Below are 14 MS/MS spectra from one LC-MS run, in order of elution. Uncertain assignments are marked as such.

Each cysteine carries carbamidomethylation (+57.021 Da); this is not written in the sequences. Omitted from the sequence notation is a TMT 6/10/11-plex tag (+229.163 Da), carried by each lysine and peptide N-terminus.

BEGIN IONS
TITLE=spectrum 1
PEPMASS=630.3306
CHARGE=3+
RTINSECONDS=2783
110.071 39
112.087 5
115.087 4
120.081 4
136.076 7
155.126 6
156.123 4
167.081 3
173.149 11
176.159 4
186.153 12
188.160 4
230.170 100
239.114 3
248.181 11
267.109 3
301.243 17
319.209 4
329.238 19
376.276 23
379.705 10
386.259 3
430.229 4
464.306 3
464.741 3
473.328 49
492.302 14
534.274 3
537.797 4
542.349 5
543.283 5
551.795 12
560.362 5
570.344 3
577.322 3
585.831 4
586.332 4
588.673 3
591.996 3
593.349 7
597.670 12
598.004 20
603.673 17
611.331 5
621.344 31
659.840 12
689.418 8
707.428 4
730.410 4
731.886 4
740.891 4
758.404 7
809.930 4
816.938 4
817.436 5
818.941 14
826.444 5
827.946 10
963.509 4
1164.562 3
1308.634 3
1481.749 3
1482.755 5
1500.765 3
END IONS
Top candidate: VYEHTS[Phospho]RFSPK
Reliability: favoured, 70%
Not ruled out: VYEHTSRFS[Phospho]PK - outside chance, 20%; VYEHT[Phospho]SRFSPK - outside chance, 5%
The site of the modification is ambiguous.
From protein: Transcriptional regulator ATRX (ATRX, P46100)
Location: 308-318
Marked peaks for the first candidate:
110.071	imm. H
112.087	imm. R-17
120.081	imm. F
136.076	imm. Y
230.170	cleaved tag
239.114	internal HT
267.109	internal EH
301.243	a1
329.238	b1
376.276	y1
379.705	b4^2
430.229	b5^2
464.306	a2
464.741	b6-98^2
473.328	y2
492.302	b2
542.349	y3-18
560.362	y3
585.831	y8-98^2
586.332	y8-98^2 13C
593.349	a3
597.670	p-98^3
598.004	p-98^3 13C
621.344	b3
659.840	b9-98^2
689.418	y4-18
707.428	y4
730.410	a4
731.886	y10-98^2
758.404	b4

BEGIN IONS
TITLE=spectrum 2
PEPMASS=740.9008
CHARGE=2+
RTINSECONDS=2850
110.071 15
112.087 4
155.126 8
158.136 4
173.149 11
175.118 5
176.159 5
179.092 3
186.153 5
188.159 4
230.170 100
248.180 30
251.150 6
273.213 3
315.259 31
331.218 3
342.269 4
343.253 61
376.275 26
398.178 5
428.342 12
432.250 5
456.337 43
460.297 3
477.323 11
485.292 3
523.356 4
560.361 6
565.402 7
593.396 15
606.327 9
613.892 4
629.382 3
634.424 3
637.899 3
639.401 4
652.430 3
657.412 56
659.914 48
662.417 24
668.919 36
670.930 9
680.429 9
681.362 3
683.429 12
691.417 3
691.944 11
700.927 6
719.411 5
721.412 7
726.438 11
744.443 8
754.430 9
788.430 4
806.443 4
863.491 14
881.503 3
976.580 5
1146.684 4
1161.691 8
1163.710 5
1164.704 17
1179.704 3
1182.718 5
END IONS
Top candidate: LLHS[Phospho]PM[Oxidation]TK
Reliability: secure, 99%
Precursor mass error: -3.8 ppm
From protein: Guanine nucleotide-binding protein-like 3-like protein (GNL3L, Q9NVN8)
Location: 462-469
Order taken from the database: P5-M6
Marked peaks:
110.071	imm. H
230.170	cleaved tag
315.259	a1
343.253	b1
376.275	y1
428.342	a2
456.337	b2
460.297	y2-17
477.323	y2
560.361	y3-64
565.402	a3
593.396	b3
657.412	y4-64
662.417	b4-98
721.412	y4

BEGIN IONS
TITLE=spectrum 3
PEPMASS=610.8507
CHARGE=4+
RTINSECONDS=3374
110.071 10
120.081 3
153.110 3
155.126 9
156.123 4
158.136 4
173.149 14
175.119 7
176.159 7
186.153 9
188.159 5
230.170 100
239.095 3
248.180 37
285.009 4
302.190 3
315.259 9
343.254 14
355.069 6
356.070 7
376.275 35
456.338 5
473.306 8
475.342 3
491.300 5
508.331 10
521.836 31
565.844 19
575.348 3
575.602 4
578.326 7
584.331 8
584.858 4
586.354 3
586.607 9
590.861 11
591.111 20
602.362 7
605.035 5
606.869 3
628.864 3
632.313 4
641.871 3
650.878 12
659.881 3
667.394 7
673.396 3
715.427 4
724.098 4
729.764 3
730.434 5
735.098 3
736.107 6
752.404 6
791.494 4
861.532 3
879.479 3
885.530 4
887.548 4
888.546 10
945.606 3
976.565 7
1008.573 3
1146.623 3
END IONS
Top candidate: LLSKDDTS[Phospho]PPKDK
Reliability: favoured, 80%
Not ruled out: LLSKDDT[Phospho]SPPKDK - outside chance, 20%
The site of the modification is ambiguous.
From protein: Rho GTPase-activating protein 21 (ARHGAP21, Q5T5U3)
Location: 1108-1120
Marked peaks for the first candidate:
230.170	cleaved tag
315.259	a1
343.254	b1
376.275	y1
456.338	b2
473.306	y4^2
491.300	y2
508.331	b5^2
521.836	y5^2
565.844	b6^2
586.354	p-98^4
606.869	y7-98^2
650.878	b8-98^2
667.394	internal PPKD
945.606	y4

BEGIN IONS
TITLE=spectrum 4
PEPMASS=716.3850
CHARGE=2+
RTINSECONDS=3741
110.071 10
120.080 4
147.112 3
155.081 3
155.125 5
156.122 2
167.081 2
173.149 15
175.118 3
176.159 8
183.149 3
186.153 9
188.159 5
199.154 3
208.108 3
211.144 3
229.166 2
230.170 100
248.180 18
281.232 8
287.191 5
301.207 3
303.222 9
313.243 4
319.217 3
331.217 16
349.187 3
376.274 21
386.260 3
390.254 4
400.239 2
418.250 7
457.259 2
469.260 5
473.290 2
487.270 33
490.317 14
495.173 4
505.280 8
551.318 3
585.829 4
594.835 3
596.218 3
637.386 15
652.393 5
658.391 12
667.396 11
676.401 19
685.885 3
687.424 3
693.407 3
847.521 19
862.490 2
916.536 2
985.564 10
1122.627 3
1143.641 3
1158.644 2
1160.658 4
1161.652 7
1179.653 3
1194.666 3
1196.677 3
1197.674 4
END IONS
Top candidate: TSS[Phospho]PLFNK
Reliability: secure, 99%
Precursor mass error: -1.5 ppm
From protein: Uncharacterized protein KIAA1671 (KIAA1671, Q9BY89)
Location: 126-133
Order taken from the database: P4-L5
Marked peaks:
120.080	imm. F
230.170	cleaved tag
303.222	a1
331.217	b1
376.274	y1
390.254	a2
400.239	b2-18
418.250	b2
473.290	y2-17
487.270	b3-98
490.317	y2
637.386	y3
667.396	p-98^2
847.521	y5
916.536	y6-98

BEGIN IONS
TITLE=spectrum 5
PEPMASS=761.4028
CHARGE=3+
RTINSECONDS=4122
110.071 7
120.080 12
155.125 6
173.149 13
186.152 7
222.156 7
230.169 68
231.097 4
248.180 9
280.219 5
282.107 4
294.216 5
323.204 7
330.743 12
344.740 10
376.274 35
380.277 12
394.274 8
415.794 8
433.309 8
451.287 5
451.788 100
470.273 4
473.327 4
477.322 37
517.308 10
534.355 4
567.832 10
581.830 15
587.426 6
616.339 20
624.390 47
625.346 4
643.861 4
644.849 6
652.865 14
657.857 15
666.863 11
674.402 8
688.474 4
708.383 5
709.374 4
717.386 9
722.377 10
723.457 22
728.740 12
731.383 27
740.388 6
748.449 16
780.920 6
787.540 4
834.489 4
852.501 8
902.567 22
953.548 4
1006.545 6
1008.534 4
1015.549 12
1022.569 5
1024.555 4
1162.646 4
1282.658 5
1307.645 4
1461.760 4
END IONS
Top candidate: KTVDMES[Phospho]TEVFTK
Reliability: probable, 95%
Precursor mass error: -0.9 ppm
From protein: Alpha-S2-casein (CSN1S2, P02663)
Location: 152-164
Order taken from the database: none
Marked peaks:
120.080	imm. F
230.169	cleaved tag
231.097	internal TE
294.216	b1^2
344.740	b2^2
376.274	y1
394.274	b3^2
451.788	b4^2
477.322	y2
517.308	b5^2
581.830	b6^2
587.426	b1
616.339	b7-98^2
624.390	y3
666.863	b8-98^2
688.474	b2
723.457	y4
728.740	p-98^3
731.383	b9-98^2
780.920	b10-98^2
787.540	b3
834.489	y5-18
852.501	y5
902.567	b4
953.548	y6
1022.569	y7-98
1162.646	b6
1282.658	y9-98
1461.760	b9-98

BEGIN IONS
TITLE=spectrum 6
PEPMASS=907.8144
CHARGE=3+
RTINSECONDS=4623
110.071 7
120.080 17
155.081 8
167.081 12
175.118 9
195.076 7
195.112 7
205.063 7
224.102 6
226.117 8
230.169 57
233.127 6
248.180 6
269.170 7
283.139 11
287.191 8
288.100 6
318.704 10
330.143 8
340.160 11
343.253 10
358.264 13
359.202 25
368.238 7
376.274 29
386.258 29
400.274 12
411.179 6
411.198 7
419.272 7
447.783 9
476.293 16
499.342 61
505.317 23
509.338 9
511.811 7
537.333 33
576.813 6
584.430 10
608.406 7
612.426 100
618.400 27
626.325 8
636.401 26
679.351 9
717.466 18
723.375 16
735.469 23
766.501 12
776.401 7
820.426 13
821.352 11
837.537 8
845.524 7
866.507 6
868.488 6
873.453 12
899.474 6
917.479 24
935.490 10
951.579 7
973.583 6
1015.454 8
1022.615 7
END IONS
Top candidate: LGHVVMGNNAVS[Phospho]PYQQVIEK
Reliability: favoured, 70%
Not ruled out: LGHVVMGNNAVSPY[Phospho]QQVIEK - outside chance, 30%
The site of the modification is ambiguous.
From protein: Eukaryotic translation initiation factor 3 subunit E (EIF3E, P60228)
Location: 388-407
Marked peaks for the first candidate:
110.071	imm. H
230.169	cleaved tag
269.170	b3^2
318.704	b4^2
343.253	b1
358.264	y1-18
368.238	b5^2
376.274	y1
400.274	b2
505.317	y2
509.338	a3
537.333	b3
608.406	a4
618.400	y3
636.401	b4
717.466	y4
735.469	b5
845.524	y5
866.507	b6
973.583	y6

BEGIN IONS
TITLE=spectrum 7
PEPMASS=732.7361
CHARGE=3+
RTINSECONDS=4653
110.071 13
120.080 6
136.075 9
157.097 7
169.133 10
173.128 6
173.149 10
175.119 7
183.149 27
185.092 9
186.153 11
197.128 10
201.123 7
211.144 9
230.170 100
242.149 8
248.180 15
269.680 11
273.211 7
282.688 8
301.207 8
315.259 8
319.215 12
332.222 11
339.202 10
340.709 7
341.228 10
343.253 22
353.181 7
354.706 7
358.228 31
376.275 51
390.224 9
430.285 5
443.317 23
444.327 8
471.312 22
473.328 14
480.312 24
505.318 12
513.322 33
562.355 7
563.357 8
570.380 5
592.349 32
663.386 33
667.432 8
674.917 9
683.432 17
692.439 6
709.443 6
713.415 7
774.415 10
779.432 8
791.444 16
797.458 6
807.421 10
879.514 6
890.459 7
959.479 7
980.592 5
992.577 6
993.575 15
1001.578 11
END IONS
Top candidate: LTS[Phospho]PVTSISPIQASEK
Reliability: probable, 90%
Not ruled out: LT[Phospho]SPVTSISPIQASEK - outside chance, 10%
The site of the modification is ambiguous.
Precursor mass error: +0.4 ppm
From protein: BRCA2-interacting transcriptional repressor EMSY (EMSY, Q7Z589)
Location: 1128-1143
Order taken from the database: T2-V5, T6-S9, P10-I11
Marked peaks for the first candidate:
230.170	cleaved tag
315.259	a1
339.202	internal PIQ
343.253	b1
376.275	y1
505.318	y2
513.322	b3-98
592.349	y3
663.386	y4
709.443	b5-98
774.415	y5-17
791.444	y5
807.421	b5
890.459	b6-18
1001.578	y7

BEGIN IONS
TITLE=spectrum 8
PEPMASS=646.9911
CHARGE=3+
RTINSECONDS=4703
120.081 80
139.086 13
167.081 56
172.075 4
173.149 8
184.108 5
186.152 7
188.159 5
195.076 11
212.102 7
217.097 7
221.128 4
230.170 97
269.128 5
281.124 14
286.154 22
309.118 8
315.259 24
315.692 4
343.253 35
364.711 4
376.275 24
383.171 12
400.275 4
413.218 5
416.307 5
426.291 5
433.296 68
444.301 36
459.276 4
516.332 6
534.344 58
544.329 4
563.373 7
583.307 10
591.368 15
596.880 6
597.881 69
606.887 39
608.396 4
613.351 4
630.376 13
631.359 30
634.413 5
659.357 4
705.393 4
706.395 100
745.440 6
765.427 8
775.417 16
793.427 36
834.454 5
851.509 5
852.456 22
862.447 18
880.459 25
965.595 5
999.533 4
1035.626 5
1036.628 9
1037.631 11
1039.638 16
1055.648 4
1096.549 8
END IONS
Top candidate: LTFDSSFS[Phospho]PNTGK
Reliability: secure, 99%
Precursor mass error: -1.4 ppm
From protein: Non-selective voltage-gated ion channel VDAC1 (VDAC1, P21796)
Location: 97-109
Order taken from the database: F7-S8, P9-N10
Marked peaks:
120.081	imm. F
184.108	internal PN-28
212.102	internal PN
230.170	cleaved tag
315.259	a1
315.692	y4-18^2
343.253	b1
364.711	y5-17^2
376.275	y1
416.307	a2
426.291	b2-18
433.296	y2
444.301	b2
516.332	y3-18
534.344	y3
563.373	a3
591.368	b3
630.376	y4-18
631.359	y4-17
706.395	b4
745.440	y5
765.427	a5
775.417	b5-18
793.427	b5
862.447	b6-18
880.459	b6
1096.549	b8-98

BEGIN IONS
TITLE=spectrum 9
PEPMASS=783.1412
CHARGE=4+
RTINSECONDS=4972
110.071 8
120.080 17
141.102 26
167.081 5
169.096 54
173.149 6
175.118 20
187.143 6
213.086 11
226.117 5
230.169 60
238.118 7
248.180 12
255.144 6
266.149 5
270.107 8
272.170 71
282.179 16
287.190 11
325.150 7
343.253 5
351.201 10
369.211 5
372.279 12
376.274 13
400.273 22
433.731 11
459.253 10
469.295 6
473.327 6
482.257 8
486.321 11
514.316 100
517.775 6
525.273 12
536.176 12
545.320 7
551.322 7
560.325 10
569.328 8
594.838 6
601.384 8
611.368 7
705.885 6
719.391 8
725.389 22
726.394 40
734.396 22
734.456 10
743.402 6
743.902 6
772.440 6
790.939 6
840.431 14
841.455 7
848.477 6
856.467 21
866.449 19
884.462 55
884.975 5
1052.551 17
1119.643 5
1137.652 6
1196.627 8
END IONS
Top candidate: GLNPDGTPALSTLGGFS[Phospho]PASKPSS[Phospho]PR
Reliability: outside chance, 30%
Not ruled out: GLNPDGTPALS[Phospho]TLGGFSPASKPSS[Phospho]PR - outside chance, 20%; GLNPDGTPALST[Phospho]LGGFSPASKPSS[Phospho]PR - outside chance, 15%; GLNPDGT[Phospho]PALSTLGGFSPASKPSS[Phospho]PR - outside chance, 10%
The site of the modification is ambiguous.
Marked peaks for the first candidate:
120.080	imm. F
141.102	internal PA-28
169.096	internal PA
175.118	y1
213.086	internal PD
230.169	cleaved tag
255.144	y2-17
270.107	internal PDG
272.170	y2
282.179	internal PAL
287.190	b1
369.211	internal PALS
372.279	a2
400.273	b2
486.321	a3
514.316	b3
525.273	y5-98
569.328	y9-98^2
611.368	b4
726.394	b5
856.467	a7
866.449	b7-18
884.462	b7
1052.551	b9
1137.652	y9-98

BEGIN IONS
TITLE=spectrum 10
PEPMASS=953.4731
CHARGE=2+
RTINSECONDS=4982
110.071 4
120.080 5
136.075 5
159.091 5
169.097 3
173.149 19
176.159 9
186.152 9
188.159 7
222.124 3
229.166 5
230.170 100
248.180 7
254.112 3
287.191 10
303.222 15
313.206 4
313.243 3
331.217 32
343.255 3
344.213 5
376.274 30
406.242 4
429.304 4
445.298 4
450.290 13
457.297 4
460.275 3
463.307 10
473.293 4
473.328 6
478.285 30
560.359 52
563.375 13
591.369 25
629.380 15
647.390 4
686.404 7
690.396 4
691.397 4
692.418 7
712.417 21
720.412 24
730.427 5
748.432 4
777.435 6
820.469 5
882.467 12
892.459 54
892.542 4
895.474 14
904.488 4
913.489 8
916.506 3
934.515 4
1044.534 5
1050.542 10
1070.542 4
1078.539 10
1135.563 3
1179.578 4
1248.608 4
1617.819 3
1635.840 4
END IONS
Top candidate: TFLEGDWTS[Phospho]PSK
Reliability: probable, 95%
Precursor mass error: -0.5 ppm
From protein: Putative RNA-binding protein 15B (RBM15B, Q8NDT2)
Location: 544-555
Order taken from the database: none
Marked peaks:
120.080	imm. F
159.091	imm. W
230.170	cleaved tag
303.222	a1
331.217	b1
376.274	y1
445.298	y2-18
450.290	a2
460.275	b2-18
463.307	y2
478.285	b2
560.359	y3
563.375	a3
591.369	b3
629.380	y4-98
692.418	a4
720.412	b4
730.427	y5-98
777.435	b5
892.459	b6
904.488	p-98^2
916.506	y6-98
1050.542	a7
1078.539	b7
1179.578	b8
1248.608	b9-98

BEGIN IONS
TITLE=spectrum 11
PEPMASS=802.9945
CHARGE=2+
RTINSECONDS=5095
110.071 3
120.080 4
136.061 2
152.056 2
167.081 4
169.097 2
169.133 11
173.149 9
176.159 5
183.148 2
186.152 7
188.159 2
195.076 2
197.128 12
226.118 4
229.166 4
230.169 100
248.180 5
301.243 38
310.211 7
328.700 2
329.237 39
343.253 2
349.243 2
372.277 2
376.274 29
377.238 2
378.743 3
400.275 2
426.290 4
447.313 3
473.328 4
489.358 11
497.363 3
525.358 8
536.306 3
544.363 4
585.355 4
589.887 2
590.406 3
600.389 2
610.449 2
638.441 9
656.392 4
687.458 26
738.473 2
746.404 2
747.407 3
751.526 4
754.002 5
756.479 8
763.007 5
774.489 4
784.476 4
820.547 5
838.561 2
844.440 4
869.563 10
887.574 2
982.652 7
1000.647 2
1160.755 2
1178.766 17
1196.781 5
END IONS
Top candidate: VPVLIS[Phospho]PTLK
Reliability: secure, 99%
Precursor mass error: +1.5 ppm
From protein: Tyrosine-protein kinase ABL2 (ABL2, P42684)
Location: 931-940
Order taken from the database: none
Marked peaks:
169.133	internal PV-28
197.128	internal PV
230.169	cleaved tag
301.243	a1
310.211	internal PVL
329.237	b1
376.274	y1
378.743	y5-98^2
426.290	b2
489.358	y2
497.363	a3
525.358	b3
589.887	y9-98^2
590.406	y3
610.449	a4
638.441	b4
687.458	y4
751.526	b5
754.002	p-98^2
756.479	y5-98
820.547	b6-98
869.563	y6-98
982.652	y7-98
1178.766	y9-98

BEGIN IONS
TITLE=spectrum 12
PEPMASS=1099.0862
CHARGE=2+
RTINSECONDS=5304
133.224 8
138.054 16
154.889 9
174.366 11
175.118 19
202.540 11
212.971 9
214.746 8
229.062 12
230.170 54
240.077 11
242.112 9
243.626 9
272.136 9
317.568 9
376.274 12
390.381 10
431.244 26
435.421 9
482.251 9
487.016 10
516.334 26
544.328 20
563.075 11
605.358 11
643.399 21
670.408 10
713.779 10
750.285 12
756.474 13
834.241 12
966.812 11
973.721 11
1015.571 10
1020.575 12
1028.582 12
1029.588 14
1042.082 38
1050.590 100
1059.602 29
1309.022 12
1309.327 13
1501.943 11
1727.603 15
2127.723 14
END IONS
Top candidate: SGGIVIS[Phospho]PFRLEELTNR
Reliability: favoured, 70%
Not ruled out: SGGIVISPFRLEELT[Phospho]NR - outside chance, 15%
The site of the modification is ambiguous.
From protein: Coiled-coil domain-containing protein 6 (CCDC6, Q16204)
Location: 46-62
Marked peaks for the first candidate:
175.118	y1
230.170	cleaved tag
272.136	y2-17
431.244	b3
516.334	a4
544.328	b4
643.399	b5
756.474	b6

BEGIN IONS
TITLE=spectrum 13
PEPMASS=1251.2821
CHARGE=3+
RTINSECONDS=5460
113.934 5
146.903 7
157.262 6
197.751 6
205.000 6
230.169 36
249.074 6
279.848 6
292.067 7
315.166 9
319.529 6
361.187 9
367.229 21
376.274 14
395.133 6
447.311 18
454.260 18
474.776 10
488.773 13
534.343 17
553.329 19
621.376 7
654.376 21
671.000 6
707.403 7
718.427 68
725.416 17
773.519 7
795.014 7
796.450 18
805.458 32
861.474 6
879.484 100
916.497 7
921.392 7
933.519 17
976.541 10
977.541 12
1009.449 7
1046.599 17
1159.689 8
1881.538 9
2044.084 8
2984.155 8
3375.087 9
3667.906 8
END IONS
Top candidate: HSVTAAT[Phospho]PPPS[Phospho]PTSGESGDLLSNLLQSPSSAK
Reliability: uncertain, 40%
Not ruled out: HSVTAAT[Phospho]PPPSPTSGESGDLLS[Phospho]NLLQSPSSAK - outside chance, 15%; HSVTAAT[Phospho]PPPSPTSGES[Phospho]GDLLSNLLQSPSSAK - outside chance, 15%; HSVTAAT[Phospho]PPPSPTS[Phospho]GESGDLLSNLLQSPSSAK - outside chance, 15%
The site of the modification is ambiguous.
From protein: Exportin-6 (XPO6, Q96QU8)
Location: 198-229
Marked peaks for the first candidate:
230.169	cleaved tag
315.166	internal LSN
367.229	b1
376.274	y1
447.311	y2
454.260	b2
488.773	b8-98^2
534.343	y3
553.329	b3
621.376	y4
654.376	b4
707.403	b5-18
718.427	y5
725.416	b5
796.450	b6
805.458	y6
879.484	b7-98
916.497	y7-17
933.519	y7
976.541	b8-98
977.541	b8-98 13C
1046.599	y8
1159.689	y9

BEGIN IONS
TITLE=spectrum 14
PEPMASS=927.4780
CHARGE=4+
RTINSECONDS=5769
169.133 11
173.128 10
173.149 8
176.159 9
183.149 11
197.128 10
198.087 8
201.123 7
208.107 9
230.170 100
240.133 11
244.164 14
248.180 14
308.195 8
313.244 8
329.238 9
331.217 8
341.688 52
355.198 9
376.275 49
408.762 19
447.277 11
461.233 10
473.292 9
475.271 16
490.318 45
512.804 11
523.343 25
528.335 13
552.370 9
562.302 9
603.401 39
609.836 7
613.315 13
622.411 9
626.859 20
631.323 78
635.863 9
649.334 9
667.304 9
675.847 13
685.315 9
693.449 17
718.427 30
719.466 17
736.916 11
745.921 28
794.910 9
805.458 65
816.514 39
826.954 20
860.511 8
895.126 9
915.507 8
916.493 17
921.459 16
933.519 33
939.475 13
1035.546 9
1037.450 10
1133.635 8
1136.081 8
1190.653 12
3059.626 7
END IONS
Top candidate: TGSSS[Phospho]PPGGPPKPGSQLDSMLGSLQSDLNK
Reliability: probable, 90%
Precursor mass error: -1.7 ppm
From protein: Paxillin (PXN, P49023)
Location: 318-347
Order taken from the database: G2-S3, S5-G9, P10-K12, P13-L21, S23-L24
Marked peaks:
173.128	internal SL-28
201.123	internal SL
230.170	cleaved tag
331.217	b1
376.275	y1
447.277	a3
473.292	y2-17
475.271	b3
490.318	y2
552.370	internal PPK
562.302	b4
603.401	y3
631.323	b5-98
718.427	y4
745.921	b12-98^2
794.910	b12^2
805.458	y5
915.507	y6-18
916.493	y6-17
933.519	y6
939.475	b9-98
1037.450	b9
1133.635	y8
1190.653	y9

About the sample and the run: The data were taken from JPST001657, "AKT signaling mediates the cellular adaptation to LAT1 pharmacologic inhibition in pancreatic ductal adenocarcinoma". organism=Homo sapiens. enzyme=trypsin. Note that the instrument was Q Exactive.